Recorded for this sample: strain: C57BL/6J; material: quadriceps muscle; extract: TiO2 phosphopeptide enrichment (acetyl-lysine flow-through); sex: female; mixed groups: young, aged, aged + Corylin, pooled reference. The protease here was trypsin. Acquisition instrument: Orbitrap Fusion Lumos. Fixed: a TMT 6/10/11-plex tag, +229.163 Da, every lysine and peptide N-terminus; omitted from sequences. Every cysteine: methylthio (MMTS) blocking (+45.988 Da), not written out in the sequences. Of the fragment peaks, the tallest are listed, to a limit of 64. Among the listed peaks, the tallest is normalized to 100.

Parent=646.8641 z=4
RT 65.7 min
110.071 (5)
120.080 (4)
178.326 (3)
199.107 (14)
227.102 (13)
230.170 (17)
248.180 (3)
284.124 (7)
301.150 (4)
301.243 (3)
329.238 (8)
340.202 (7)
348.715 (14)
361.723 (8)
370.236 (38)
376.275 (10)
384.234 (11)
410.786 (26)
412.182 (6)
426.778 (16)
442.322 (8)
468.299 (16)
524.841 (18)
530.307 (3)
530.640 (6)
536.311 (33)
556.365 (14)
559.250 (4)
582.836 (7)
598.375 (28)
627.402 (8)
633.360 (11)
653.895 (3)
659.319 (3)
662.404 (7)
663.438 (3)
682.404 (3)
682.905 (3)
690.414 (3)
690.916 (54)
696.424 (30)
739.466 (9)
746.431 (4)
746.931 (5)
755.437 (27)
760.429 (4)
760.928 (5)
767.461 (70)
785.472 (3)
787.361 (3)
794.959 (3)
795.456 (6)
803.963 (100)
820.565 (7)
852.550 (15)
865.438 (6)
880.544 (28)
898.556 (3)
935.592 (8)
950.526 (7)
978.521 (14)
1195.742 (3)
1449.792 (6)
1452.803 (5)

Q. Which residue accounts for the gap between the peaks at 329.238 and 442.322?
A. The gap is 113.084, which matches leucine or isoleucine (L/I), residue mass 113.084.

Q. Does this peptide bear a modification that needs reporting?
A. Affirmative: phosphorylation on S5.

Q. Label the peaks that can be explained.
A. 376.28 (y1+) | 820.57 (y3+) | 410.79 (y3++) | 935.59 (y4+) | 468.30 (y4++) | 524.84 (y5++) | 1195.74 (y6+) | 598.38 (y6++) | 662.40 (y7++) | 690.92 (y8++) | 755.44 (y9++) | 803.96 (y10++) | 536.31 (y10+++) | 329.24 (b1+) | 442.32 (b2+) | 556.37 (b3+) | 627.40 (b4+) | 865.44 (b6+) | 978.52 (b7+) | 653.90 (y7-NH3++) | 682.40 (y8-NH3++) | 746.43 (y9-H2O++) | 794.96 (y10-H2O++) | 795.46 (y10-NH3++) | 696.42 (b5-H3PO4+) | 767.46 (b6-H3PO4+) | 880.54 (b7-H3PO4+) | 301.24 (a1+) | 950.53 (a7+) | 199.11 (internal-PE-CO) | 227.10 (internal-PE) | 284.12 (internal-PEG) | 412.18 (internal-PEGQ) | 559.25 (internal-PEGQF) | 120.08 (imm F) | 230.17 (whole tag) | 682.91 (y8-NH3++ 13C) | 746.93 (y9-H2O++ 13C)

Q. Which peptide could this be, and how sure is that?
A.
- VLNAS(ph)AIPEGQFIDSKK (0.99)

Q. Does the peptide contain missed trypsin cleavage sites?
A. missed=1; after K16.

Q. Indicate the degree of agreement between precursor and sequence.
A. Taking 646.8643 as the calculated m/z, the error equals -0.3 ppm.